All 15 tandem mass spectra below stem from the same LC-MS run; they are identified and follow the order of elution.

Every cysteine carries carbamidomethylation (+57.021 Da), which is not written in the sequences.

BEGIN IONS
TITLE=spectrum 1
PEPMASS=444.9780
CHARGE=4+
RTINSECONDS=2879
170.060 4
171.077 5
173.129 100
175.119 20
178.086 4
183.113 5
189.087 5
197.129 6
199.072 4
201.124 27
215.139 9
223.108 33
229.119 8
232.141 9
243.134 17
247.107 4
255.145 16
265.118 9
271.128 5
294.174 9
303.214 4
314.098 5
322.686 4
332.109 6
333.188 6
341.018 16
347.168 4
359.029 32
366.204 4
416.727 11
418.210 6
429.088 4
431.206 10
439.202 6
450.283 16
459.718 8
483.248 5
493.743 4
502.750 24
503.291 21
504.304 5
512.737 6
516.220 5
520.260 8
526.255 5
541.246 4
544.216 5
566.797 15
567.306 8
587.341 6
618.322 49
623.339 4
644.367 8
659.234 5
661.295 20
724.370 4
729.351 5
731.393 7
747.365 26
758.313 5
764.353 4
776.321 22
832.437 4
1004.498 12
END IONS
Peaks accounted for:
175.12,y1
303.21,y2
450.28,y3
587.34,y4
294.17,y4(2+)
644.37,y5
322.69,y5(2+)
731.39,y6
366.20,y6(2+)
832.44,y7
416.73,y7(2+)
1004.50,y9
502.75,y9(2+)
566.80,y10(2+)
623.34,y11(2+)
724.37,y13(2+)
483.25,y13(3+)
201.12,b2
493.74,y9-18(2+)
183.11,b2-18
173.13,a2
171.08,int(TS-18)
189.09,int(TS)
215.14,int(LE-28)
229.12,int(DL)
243.13,int(LE)
314.10,int(ESD-18)
332.11,int(ESD)
Match: SLESDLKGDTSGHFKR
Confidence: 0.99

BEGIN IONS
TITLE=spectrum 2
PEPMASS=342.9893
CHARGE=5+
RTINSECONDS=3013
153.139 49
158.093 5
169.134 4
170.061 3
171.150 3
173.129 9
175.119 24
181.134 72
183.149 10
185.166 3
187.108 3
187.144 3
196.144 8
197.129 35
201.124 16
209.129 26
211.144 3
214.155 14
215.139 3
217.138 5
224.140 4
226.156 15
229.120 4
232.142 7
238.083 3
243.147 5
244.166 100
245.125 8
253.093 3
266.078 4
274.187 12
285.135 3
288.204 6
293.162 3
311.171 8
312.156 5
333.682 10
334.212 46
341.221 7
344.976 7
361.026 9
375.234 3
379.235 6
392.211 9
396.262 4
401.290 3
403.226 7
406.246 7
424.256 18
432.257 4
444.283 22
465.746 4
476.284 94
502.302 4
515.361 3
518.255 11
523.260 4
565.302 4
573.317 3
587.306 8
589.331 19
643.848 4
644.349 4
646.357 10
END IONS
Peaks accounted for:
175.12,y1
274.19,y2
403.23,y3
518.26,y4
646.36,y5
392.21,y6(2+)
465.75,y7(2+)
523.26,y8(2+)
587.31,y9(2+)
643.85,y10(2+)
158.09,y1-17
181.13,b2-18
171.15,a2
644.35,y10(2+) M+1
Match: VVEPLKDFHKDEVR
Confidence: 0.99

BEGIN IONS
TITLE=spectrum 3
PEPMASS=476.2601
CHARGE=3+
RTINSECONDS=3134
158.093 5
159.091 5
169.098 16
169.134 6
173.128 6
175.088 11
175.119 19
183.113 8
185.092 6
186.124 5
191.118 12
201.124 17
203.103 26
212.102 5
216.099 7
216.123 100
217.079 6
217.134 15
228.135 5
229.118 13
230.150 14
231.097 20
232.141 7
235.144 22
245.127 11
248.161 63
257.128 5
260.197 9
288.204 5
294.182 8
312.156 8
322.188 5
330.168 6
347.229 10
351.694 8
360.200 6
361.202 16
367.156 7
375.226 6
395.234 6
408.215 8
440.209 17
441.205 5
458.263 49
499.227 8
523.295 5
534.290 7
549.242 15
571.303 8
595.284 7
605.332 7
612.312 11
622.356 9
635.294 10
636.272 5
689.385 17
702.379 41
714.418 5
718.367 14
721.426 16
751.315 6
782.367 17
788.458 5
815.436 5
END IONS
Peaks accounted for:
534.29,y6
605.33,y7
702.38,y8
351.69,y8(2+)
257.13,b3
499.23,b5
612.31,b6
201.12,y2-17
595.28,b6-17
Match: GAQQNIIPASTGAAK
Confidence: 0.90

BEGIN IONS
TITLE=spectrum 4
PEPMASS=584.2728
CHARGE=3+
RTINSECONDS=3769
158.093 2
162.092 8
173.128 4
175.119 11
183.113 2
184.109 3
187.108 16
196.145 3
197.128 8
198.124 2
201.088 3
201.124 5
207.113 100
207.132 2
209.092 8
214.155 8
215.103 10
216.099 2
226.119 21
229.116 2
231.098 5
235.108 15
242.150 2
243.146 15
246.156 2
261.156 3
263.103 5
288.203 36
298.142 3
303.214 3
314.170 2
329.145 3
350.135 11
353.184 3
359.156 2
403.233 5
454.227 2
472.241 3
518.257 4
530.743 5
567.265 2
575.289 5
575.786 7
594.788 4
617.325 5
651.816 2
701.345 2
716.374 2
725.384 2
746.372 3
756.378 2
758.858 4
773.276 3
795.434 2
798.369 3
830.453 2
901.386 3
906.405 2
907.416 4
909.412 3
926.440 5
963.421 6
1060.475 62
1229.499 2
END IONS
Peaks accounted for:
175.12,y1
288.20,y2
403.23,y3
518.26,y4
617.33,y5
746.37,y6
906.41,y7
963.42,y8
1060.48,y9
530.74,y9(2+)
594.79,y10(2+)
651.82,y11(2+)
701.35,y12(2+)
758.86,y13(2+)
235.11,b2
350.14,b3
158.09,y1-17
207.11,a2
187.11,int(DV-28)
215.10,int(DV)
243.15,int(NK)
263.10,int(FD)
329.15,int(DVN)
Match: SFDVNKPGCEVDDLR
Confidence: 0.99

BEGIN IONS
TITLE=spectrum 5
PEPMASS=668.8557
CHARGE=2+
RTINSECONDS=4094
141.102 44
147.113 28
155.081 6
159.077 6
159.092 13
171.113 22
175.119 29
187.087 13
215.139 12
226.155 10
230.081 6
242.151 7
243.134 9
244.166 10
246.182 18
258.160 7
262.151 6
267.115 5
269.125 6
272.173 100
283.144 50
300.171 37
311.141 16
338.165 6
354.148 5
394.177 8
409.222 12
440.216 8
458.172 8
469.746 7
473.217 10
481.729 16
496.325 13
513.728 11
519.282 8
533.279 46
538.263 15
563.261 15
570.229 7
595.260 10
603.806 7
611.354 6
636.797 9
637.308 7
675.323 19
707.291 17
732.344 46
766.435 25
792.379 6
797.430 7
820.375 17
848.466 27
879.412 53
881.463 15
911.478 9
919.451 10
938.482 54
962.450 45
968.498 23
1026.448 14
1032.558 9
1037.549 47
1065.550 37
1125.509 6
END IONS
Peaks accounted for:
147.11,y1
246.18,y2
496.33,y4
611.35,y5
797.43,y6
911.48,y7
968.50,y8
1065.55,y9
533.28,y9(2+)
171.11,b2
603.81,y11-17(2+)
244.17,a3
269.13,int(PGN)
570.23,int(PGNWD)
707.29,int(PGNWDH)
159.09,W immonium
Match: LGTPGNWDHIVK
Confidence: 0.99

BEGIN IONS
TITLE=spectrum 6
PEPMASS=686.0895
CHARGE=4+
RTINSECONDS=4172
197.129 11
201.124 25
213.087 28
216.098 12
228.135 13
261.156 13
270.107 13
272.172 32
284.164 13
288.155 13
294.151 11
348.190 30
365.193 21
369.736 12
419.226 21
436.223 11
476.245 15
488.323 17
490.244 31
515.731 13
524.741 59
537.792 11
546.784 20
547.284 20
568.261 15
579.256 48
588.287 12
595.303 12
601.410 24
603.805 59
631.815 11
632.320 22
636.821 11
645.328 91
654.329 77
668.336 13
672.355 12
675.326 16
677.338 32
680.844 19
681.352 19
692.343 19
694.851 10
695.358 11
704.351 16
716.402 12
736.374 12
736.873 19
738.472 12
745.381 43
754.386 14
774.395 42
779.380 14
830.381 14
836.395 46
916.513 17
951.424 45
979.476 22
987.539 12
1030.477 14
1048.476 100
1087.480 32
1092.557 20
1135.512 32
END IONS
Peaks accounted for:
261.16,y3
348.19,y4
419.23,y5
579.26,y6
692.34,y7
779.38,y8
836.40,y9
951.42,y10
1048.48,y11
524.74,y11(2+)
1135.51,y12
568.26,y12(2+)
228.14,b2
365.19,b3
672.36,b6
979.48,b9
490.24,b9(2+)
1092.56,b10
546.78,b10(2+)
603.81,b11(2+)
654.33,b12(2+)
754.39,b14(2+)
515.73,y11-18(2+)
645.33,b12-18(2+)
694.85,b13-18(2+)
695.36,b13-17(2+)
745.38,b14-18(2+)
201.12,int(TV)
213.09,int(PD)
216.10,int(NT)
270.11,int(PDG)
288.16,int(TVS)
547.28,b10(2+) M+1
Match: INHLGHSGYLNTVTVSPDGSLCASGGK
Confidence: 0.99

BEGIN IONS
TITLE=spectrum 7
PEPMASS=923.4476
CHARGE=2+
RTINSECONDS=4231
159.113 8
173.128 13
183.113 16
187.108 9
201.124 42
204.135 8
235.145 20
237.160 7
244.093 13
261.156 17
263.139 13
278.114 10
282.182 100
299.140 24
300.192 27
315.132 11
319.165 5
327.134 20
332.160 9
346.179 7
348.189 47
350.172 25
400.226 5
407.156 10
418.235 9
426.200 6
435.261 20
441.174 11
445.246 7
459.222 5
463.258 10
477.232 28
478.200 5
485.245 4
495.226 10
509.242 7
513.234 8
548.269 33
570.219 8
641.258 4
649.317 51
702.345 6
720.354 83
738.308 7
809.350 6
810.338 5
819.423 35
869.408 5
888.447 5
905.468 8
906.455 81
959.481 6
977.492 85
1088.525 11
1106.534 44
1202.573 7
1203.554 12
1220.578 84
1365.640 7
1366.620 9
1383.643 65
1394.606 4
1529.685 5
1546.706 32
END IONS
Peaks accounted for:
204.14,y2
261.16,y3
348.19,y4
477.23,y5
548.27,y6
649.32,y7
720.35,y8
819.42,y9
906.46,y10
977.49,y11
1106.53,y12
1220.58,y13
1383.64,y14
1546.71,y15
201.12,b2
300.19,b3
463.26,b4
869.41,b7
187.11,y2-17
459.22,y5-18
702.35,y8-18
888.45,y10-18
959.48,y11-18
1088.53,y12-18
1202.57,y13-18
1203.55,y13-17
1365.64,y14-18
1366.62,y14-17
1529.69,y15-17
183.11,b2-18
282.18,b3-18
445.25,b4-18
173.13,a2
435.26,a4
235.15,int(VY-28)
244.09,int(NE)
263.14,int(VY)
278.11,int(YN)
299.14,int(YY-28)
315.13,int(NEA)
327.13,int(YY)
332.16,int(SVY-18)
350.17,int(SVY)
407.16,int(YNE)
513.23,int(SVYY)
570.22,int(YYNE)
Match: ISVYYNEASVATAESGGK
Confidence: 0.99

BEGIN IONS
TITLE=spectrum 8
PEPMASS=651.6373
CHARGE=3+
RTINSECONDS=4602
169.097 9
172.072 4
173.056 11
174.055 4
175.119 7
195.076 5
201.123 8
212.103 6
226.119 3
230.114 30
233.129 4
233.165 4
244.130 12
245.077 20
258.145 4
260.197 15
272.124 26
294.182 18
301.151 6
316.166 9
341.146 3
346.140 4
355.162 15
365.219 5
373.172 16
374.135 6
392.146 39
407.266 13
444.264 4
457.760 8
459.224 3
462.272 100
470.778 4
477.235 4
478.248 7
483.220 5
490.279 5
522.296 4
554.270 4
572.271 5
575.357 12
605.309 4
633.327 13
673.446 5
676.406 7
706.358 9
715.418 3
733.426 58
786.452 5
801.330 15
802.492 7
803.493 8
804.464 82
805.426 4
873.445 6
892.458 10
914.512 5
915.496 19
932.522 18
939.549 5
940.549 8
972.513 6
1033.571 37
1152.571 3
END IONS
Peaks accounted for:
175.12,y1
490.28,y4
605.31,y5
706.36,y6
805.43,y7
892.46,y8
1152.57,y10
801.33,b7
Match: RPASNCDPYSVTDALMR
Confidence: 0.90

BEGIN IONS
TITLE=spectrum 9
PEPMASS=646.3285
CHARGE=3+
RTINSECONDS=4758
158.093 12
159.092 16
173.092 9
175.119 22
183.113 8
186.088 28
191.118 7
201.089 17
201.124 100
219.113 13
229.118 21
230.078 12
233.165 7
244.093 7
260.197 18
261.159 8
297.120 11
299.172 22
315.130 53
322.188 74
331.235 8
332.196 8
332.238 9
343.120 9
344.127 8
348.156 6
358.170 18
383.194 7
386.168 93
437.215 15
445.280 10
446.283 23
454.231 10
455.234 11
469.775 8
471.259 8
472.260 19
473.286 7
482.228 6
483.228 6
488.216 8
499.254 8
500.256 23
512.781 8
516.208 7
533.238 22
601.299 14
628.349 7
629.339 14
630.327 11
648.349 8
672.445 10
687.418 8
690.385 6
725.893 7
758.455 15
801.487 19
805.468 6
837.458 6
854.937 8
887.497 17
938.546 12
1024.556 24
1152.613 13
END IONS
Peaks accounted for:
175.12,y1
473.29,y4
687.42,y6
758.46,y7
887.50,y8
1024.56,y9
512.78,y9(2+)
1152.61,y10
725.89,y13(2+)
854.94,y15(2+)
229.12,b2
158.09,y1-17
201.12,a2
297.12,int(EAN-18)
299.17,int(ANI)
315.13,int(EAN)
Match: DLEEANIQHEATLANLR
Confidence: 0.99

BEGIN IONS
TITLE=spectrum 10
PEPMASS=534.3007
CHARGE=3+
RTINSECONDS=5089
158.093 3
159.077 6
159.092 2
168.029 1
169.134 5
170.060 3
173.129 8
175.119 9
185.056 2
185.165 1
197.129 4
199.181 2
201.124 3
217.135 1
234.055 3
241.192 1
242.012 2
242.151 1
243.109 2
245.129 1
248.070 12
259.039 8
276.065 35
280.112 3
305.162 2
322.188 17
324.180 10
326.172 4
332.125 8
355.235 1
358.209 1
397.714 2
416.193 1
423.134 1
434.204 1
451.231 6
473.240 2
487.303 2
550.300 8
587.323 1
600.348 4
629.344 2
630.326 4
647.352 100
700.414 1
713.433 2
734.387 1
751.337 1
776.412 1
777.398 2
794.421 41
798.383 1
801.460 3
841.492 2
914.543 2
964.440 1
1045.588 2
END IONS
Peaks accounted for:
175.12,y1
487.30,y4
700.41,y6
801.46,y7
914.54,y8
1045.59,y9
587.32,y10(2+)
201.12,b2
158.09,y1-17
173.13,a2
Match: SLINQMLTVNPSKR
Confidence: 0.90
Further peaks fit a co-eluting peptide: DCFPVEFR, 2+, precursor 535.24. Ions: b2 276.07, y2 322.19, b3 423.13, y3 451.23, y4 550.30, y5 647.35, y6 794.42

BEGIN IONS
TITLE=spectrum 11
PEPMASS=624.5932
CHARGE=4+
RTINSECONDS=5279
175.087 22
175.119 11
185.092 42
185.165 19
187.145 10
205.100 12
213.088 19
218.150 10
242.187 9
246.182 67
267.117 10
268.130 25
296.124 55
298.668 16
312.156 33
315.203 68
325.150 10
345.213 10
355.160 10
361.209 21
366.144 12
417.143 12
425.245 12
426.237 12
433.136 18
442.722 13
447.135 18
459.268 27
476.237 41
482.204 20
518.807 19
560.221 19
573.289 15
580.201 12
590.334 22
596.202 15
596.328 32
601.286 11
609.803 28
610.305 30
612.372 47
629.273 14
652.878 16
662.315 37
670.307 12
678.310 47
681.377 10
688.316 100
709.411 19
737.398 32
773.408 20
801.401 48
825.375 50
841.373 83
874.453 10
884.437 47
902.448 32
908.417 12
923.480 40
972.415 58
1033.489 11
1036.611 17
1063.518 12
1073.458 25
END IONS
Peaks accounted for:
175.12,y1
459.27,y4
596.33,y5
298.67,y5(2+)
709.41,y6
652.88,y12(2+)
213.09,b2
1063.52,b10
296.12,b3-18
185.09,a2
Match: (pyro)-QTTSNLGHLQKPSVQALIHGLNR
Confidence: 0.90
Further peaks fit a co-eluting peptide: KITDDDLTM(ox)YWDDVK, 3+, precursor 625.29. Ions: b2 242.19, y2 246.18, y3 361.21, y4 476.24, b5 573.29, y5 662.32, b6 688.32, b7 801.40, y6 825.38, b8 902.45, y7 972.42, y8 1073.46

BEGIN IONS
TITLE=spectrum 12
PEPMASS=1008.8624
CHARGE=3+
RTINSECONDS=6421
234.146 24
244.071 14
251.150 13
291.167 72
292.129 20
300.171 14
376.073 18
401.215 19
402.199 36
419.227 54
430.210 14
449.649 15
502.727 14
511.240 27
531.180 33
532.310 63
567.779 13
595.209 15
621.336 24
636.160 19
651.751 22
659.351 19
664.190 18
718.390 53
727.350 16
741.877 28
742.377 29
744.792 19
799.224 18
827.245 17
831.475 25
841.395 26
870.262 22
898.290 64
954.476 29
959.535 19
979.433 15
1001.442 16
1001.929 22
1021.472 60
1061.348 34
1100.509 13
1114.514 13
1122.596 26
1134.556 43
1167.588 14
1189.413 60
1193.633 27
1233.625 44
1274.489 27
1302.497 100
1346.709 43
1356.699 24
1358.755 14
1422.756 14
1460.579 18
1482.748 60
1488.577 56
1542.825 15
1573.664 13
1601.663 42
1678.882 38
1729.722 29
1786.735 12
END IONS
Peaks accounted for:
727.35,y8
841.40,y9
954.48,y10
1167.59,y12
1482.75,y15
741.88,y15(2+)
1678.88,y17
251.15,b2
621.34,b6
1021.47,b10
511.24,b10(2+)
1134.56,b11
567.78,b11(2+)
1233.63,b12
1346.71,b13
1542.83,b15
502.73,b10-17(2+)
430.21,int(PAFN)
742.38,y15(2+) M+1
Match: HLADLAGNNDIVLPVPAFNVINGGSHAGNK
Confidence: 0.90

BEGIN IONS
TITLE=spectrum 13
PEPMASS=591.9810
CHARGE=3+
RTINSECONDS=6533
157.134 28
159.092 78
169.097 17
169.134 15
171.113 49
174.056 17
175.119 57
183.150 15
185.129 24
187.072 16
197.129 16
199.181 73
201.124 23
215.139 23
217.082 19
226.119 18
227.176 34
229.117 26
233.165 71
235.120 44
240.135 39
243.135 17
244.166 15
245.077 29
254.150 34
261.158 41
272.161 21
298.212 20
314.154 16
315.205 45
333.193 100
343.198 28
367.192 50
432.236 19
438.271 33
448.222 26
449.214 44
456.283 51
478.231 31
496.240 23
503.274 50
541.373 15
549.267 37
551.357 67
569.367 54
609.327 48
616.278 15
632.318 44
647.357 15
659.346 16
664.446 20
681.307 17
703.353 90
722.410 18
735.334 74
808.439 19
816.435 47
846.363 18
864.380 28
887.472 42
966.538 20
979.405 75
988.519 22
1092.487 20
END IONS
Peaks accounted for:
333.19,y2
448.22,y3
549.27,y4
735.33,y6
864.38,y7
979.41,y8
1092.49,y9
227.18,b2
569.37,b6
846.36,y7-18
551.36,b6-18
664.45,b7-18
199.18,a2
541.37,a6
887.47,parent(2+)
254.15,int(LGT-18)
272.16,int(LGT)
298.21,int(LAL)
343.20,int(GTLA)
159.09,W immonium
Match: ILGTLALIDEGETDWK
Confidence: 0.90
Next best: ILGTALLIDEGETDWK - 0.05
The order of two neighbouring residues is in doubt.

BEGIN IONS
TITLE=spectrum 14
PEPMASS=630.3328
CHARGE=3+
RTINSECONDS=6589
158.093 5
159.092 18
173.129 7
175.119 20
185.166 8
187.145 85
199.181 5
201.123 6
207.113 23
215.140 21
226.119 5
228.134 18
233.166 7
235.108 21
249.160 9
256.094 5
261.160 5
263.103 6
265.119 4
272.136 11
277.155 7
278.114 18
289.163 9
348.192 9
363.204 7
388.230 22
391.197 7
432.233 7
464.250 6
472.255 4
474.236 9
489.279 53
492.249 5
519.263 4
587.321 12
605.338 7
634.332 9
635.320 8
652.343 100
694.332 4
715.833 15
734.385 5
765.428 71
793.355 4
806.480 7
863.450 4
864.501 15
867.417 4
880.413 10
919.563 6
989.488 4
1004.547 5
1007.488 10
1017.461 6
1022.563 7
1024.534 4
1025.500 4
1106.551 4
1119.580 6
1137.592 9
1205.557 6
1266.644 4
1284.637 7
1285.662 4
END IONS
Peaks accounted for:
175.12,y1
289.16,y2
388.23,y3
489.28,y4
652.34,y5
765.43,y6
864.50,y7
1022.56,y9
1137.59,y10
215.14,b2
492.25,b5
605.34,b6
867.42,b8
1025.50,b10
158.09,y1-17
272.14,y2-17
472.26,y4-17
634.33,y5-18
635.32,y5-17
1004.55,y9-18
1119.58,y10-18
1266.64,y11-18
474.24,b5-18
587.32,b6-18
734.39,b7-18
1007.49,b10-18
1106.55,b11-18
187.15,a2
464.25,a5
173.13,int(TV-28)
201.12,int(TV)
228.13,int(LGG)
233.17,int(LF-28)
235.11,int(FD-28)
249.16,int(YL-28)
261.16,int(LF)
263.10,int(FD)
265.12,int(YT)
277.16,int(YL)
278.11,int(GGY)
391.20,int(LGGY)
Match: TLGGYLFDGTVLYTVNR
Confidence: 0.99

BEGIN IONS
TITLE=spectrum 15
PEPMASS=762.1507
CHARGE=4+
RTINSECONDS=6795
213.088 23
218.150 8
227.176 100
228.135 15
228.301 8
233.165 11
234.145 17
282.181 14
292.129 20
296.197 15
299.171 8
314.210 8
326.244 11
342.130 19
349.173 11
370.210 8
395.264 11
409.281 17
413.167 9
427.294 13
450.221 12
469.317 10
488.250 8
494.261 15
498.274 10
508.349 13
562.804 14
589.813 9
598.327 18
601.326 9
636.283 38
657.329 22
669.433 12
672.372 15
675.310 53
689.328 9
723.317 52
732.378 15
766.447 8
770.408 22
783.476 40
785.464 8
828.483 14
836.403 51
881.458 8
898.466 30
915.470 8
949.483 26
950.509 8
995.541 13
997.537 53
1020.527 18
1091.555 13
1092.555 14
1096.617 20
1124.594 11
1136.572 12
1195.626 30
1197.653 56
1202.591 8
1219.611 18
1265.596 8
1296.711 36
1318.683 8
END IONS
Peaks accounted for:
234.15,y2
349.17,y3
450.22,y4
636.28,y6
723.32,y7
836.40,y8
949.48,y9
1020.53,y10
1091.56,y11
1219.61,y12
1318.68,y13
469.32,b4
669.43,b6
783.48,b7
995.54,b9
498.27,b9(2+)
1124.59,b10
562.80,b10(2+)
1195.63,b11
598.33,b11(2+)
1202.59,y12-17
766.45,b7-17
589.81,b11-17(2+)
292.13,int(AYG)
296.20,int(LSI-18)
299.17,int(AVQ)
314.21,int(LSI)
342.13,int(PDE)
370.21,int(AAVQ)
413.17,int(PDEA)
1092.56,y11 M+1
Match: KLNLSINPDEAVAYGAAVQAAILSGETDSK
Confidence: 0.99

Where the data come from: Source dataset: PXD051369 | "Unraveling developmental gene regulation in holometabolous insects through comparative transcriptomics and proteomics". Sample species: Bombyx mori. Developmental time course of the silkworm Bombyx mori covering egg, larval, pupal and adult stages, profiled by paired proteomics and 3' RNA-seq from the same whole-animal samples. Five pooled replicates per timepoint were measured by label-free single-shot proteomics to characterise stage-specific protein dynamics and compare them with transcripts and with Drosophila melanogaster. Experimental condition: material: whole animal; time: egg, freshly laid (white); stage: egg. Enzymatic digestion was performed using trypsin. MS instrument: Orbitrap Exploris 480 | fragmentation: HCD.